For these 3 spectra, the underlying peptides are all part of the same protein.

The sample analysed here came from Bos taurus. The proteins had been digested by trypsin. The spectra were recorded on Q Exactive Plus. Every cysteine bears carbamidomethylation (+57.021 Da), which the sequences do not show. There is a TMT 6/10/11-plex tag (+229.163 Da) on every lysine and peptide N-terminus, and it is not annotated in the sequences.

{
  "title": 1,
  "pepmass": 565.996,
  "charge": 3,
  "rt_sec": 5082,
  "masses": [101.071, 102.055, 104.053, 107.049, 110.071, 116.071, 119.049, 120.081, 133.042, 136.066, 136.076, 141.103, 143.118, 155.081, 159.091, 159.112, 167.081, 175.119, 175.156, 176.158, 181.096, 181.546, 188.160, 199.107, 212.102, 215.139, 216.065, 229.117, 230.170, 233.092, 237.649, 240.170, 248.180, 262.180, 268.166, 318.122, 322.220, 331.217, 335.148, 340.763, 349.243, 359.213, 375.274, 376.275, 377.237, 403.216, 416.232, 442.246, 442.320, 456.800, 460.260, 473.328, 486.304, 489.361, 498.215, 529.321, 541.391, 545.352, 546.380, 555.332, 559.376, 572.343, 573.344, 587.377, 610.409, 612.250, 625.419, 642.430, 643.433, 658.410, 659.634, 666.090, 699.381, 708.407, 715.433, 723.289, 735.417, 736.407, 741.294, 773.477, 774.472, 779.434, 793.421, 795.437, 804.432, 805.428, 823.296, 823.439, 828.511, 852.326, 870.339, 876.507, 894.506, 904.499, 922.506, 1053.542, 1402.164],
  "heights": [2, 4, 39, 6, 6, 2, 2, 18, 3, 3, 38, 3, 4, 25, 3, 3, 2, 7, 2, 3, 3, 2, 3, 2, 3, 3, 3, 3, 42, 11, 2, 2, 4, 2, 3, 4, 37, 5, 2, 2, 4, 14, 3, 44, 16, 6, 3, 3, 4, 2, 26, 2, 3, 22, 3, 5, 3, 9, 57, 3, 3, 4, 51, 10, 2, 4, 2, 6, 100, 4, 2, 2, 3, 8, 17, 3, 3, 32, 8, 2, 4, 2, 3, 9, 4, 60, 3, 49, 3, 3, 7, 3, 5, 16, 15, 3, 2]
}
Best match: ETLYSVMPGLK (secure, 99%)
What each peak is:
ion	m/z
immonium E	102.055
immonium M	104.053
immonium Y	136.076
int. PG	155.081
int. TL	215.139
cleaved tag	230.170
int. PGL	268.166
y4 2+	322.220
a1	331.217
b1	359.213
y1	376.275
b2-H2O	442.246
b2	460.260
y2	489.361
a3	545.352
y3	546.380
b3-H2O	555.332
b3	573.344
y4-H2O	625.419
y4	643.433
b4	736.407
y5	774.472
b5-H2O	805.428
b5	823.439
a6	894.506
b6-H2O	904.499
b6	922.506
b7	1053.542

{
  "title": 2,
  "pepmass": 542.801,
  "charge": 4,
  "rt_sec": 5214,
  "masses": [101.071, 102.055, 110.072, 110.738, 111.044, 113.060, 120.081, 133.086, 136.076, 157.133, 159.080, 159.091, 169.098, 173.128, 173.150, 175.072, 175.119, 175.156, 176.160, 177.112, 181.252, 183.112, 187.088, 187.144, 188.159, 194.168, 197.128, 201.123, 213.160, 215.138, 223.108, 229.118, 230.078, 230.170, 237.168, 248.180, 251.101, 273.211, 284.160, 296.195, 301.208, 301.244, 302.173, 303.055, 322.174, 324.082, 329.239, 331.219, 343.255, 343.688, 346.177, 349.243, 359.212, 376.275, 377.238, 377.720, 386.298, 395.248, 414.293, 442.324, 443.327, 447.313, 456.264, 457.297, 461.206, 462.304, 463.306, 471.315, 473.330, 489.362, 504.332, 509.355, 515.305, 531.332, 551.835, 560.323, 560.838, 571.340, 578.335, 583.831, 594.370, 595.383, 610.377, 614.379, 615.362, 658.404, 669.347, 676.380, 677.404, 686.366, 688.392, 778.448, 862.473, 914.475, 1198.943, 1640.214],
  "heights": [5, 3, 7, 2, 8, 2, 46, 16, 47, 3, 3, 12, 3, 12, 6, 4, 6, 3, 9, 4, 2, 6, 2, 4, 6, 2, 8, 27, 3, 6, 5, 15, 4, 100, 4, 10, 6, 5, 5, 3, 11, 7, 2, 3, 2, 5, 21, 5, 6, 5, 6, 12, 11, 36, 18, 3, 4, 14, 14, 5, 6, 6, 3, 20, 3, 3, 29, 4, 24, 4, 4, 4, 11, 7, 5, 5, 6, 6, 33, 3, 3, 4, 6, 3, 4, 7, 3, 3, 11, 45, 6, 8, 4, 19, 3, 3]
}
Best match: VQNDIDIYSLTVDSK (secure, 99%)
What each peak is:
ion	m/z
immonium Q	101.071
immonium Y	136.076
cleaved tag	230.170
int. SLT-H2O	284.160
a1	301.244
int. SLT	302.173
b1	329.239
y1	376.275
b2	457.297
y2	463.306
y3-H2O	560.323
b3	571.340
y3	578.335
y4	677.404
b4	686.366
y5	778.448
b6	914.475

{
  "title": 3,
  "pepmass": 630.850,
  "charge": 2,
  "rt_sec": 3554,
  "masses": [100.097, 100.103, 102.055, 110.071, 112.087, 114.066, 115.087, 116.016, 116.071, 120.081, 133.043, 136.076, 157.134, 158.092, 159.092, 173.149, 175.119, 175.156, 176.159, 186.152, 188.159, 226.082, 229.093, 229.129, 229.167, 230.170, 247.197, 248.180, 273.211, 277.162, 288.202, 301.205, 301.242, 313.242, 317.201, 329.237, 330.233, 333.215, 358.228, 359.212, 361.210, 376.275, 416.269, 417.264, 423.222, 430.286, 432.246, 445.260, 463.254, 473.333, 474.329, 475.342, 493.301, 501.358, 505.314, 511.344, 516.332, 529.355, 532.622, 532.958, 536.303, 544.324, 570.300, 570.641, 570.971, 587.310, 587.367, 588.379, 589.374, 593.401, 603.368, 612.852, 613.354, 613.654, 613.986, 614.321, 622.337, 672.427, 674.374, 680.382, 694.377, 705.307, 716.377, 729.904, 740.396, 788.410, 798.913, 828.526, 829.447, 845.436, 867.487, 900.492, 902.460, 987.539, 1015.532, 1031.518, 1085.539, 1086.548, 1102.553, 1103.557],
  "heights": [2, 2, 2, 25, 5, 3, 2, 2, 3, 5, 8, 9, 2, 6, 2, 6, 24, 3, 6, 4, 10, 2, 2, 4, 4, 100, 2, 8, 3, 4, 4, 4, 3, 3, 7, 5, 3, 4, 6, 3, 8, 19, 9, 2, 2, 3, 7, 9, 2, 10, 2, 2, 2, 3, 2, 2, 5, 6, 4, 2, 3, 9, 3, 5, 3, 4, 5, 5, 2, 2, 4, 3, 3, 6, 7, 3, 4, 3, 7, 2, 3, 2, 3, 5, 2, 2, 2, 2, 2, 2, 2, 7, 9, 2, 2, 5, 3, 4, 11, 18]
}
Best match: MALENGGLAR (secure, 99%)
What each peak is:
ion	m/z
immonium E	102.055
immonium R-NH3	112.087
y1-NH3	158.092
y1	175.119
y2-NH3	229.129
cleaved tag	230.170
a1	333.215
b1	361.210
y4	416.269
b2	432.246
y6-NH3	570.300
precursor-NH3 2+	622.337
b4	674.374
y7	716.377
b5	788.410
y8	829.447
b6	845.436
y9	900.492
b7	902.460
b8	1015.532

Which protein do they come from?
Inter-alpha-trypsin inhibitor heavy chain H4 (ITIH4, Q3T052).

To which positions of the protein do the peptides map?
VQNDIDIYSLTVDSK (30-44), MALENGGLAR (430-439), ETLYSVMPGLK (802-812).

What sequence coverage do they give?
That is 36 of 916 residues, so 4%.